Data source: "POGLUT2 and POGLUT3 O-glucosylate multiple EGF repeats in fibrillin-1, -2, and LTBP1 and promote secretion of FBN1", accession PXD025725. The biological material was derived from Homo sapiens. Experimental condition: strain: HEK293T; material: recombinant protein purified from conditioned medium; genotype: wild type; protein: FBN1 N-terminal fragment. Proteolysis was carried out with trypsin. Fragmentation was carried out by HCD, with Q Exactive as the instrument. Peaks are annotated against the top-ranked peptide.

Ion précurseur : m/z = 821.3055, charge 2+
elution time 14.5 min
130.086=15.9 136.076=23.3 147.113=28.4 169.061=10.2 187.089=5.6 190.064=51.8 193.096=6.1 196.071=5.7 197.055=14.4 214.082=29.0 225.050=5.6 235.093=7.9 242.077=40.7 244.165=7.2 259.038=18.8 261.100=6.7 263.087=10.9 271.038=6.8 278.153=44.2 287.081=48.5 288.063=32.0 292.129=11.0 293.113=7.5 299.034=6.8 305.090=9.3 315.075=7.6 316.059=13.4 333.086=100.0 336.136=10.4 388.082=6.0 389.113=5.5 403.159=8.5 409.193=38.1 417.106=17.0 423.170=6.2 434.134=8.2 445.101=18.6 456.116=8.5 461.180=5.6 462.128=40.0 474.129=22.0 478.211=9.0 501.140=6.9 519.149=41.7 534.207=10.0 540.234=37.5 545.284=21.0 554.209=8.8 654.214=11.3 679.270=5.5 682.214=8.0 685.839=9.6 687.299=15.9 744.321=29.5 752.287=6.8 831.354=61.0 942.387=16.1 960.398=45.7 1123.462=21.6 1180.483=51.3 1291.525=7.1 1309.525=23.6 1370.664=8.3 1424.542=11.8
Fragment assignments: y1 +K = 147.113, y2 +M = 278.153, y3 +M = 409.193, y4 +M = 540.234, y5 +F = 687.299, y6 +G = 744.321, y7 +S = 831.354, y8 +E = 960.398, y9 +Y = 1123.462, y10 +G = 1180.483, y11 +E = 1309.525, y12 +D = 1424.542, b2 +(+57.02)-C(+57.02)D = 333.086, b3 +E = 462.128, b4 +G = 519.149, b5 +Y = 682.214, y1-NH3 = 130.086, y8-H2O = 942.387, y11-H2O = 1291.525, b2-H2O = 315.075, b4-H2O = 501.140, a1 = 190.064, a2 = 305.090, a3 = 434.134, a5 = 654.214, int. MM-CO = 235.093, int. MM = 263.087, int. SGF = 292.129, int. YE = 293.113, int. GFM = 336.136, int. SGFM = 423.170, imm Y = 136.076
Ranking: {"(+57.02)-C(+57.02)DEGYESGFMMMK": "fairly confident"}
Mods: carbamidomethylation on the N-terminus and carbamidomethylation on C1
Elemental formula: C67H100N16O24S4
Theoretical neutral mass: 1640.5979 Da
Bonds covered: 12 of 12
Species: Homo sapiens
Precursor neutral mass: 1640.596 Da
Residues the ladder does not order: none